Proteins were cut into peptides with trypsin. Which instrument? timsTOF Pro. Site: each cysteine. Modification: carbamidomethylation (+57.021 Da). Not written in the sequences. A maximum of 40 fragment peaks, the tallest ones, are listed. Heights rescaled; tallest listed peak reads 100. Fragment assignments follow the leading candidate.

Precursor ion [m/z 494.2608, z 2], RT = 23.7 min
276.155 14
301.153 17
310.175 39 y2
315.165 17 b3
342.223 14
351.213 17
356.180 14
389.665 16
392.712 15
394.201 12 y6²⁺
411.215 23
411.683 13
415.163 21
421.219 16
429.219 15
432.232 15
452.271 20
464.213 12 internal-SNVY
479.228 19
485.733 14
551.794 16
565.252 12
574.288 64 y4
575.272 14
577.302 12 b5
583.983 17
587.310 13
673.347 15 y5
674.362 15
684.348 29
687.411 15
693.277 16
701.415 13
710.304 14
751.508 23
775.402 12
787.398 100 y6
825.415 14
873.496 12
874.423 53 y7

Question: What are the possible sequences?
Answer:
#1 ISNVYTYK - 99%

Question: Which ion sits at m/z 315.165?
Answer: The identity of the m/z 315.165 peak is b3: the first 3 residues (ISN), charge 1+.

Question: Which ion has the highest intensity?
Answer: Peak at m/z 787.398, assigned y6: the last 6 residues (NVYTYK), charge 1+.